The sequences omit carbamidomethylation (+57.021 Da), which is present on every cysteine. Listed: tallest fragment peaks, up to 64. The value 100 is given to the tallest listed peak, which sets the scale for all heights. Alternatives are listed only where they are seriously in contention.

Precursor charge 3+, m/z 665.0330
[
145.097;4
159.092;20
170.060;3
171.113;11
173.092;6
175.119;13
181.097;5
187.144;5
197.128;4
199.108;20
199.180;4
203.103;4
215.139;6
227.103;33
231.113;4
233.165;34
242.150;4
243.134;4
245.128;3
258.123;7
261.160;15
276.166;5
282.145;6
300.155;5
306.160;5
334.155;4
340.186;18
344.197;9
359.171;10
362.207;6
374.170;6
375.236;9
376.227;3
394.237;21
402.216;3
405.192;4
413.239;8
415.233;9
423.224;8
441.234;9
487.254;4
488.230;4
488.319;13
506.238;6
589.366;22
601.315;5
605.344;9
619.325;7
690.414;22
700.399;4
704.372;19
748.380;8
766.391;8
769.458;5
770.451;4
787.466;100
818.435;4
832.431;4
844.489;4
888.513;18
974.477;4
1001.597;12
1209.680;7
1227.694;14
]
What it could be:
1. LFTAWFPELTPTTLVTR (0.99)
PTMs: none; Monoisotopic mass: 1992.0720 Da; Precursor error: +2.6 ppm; Share of listed intensity explained: 89%; Backbone bonds with an ion: 13 of 16; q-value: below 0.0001; Protein: Glutathione synthetase (gshB, B6EMV4); Position in protein: 136-152; Species: Aliivibrio salmonicida; Residues whose order the peaks leave open: L1-F2, A4-W5, P7-E8
Assigned peaks:
int TA-CO	145.097
imm W	159.092
int TP-CO	171.113
int TA	173.092
y1	175.119
int TP-H2O	181.097
int LT-CO	187.144
int LT-H2O	197.128
int TP	199.108
int TT	203.103
int LT	215.139
int PE	227.103
a2	233.165
int EL	243.134
int FP	245.128
int AW	258.123
b2	261.160
y2	276.166
int TPT-H2O	282.145
int TPT	300.155
int WF-CO	306.160
int WF	334.155
int PEL	340.186
b3-H2O	344.197
int TAW	359.171
b3	362.207
int FPE	374.170
y3	375.236
y7^2	394.237
int AWF	405.192
int LTPT	413.239
b4-H2O	415.233
int PELT	441.234
int FPEL	487.254
y4	488.319
int FTAW	506.238
y5	589.366
b5-H2O	601.315
y11-H2O^2	605.344
b5	619.325
y6	690.414
b6-H2O	748.380
b6	766.391
y7-H2O	769.458
y7	787.466
y8	888.513
b8-H2O	974.477
y9	1001.597
y11-H2O	1209.680
y11	1227.694

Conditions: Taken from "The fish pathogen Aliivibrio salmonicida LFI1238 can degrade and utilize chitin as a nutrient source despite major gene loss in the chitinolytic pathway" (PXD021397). The biological material was derived from Aliivibrio salmonicida LFI1238. Protease used: trypsin. Instrument: Q Exactive; fragmentation: HCD.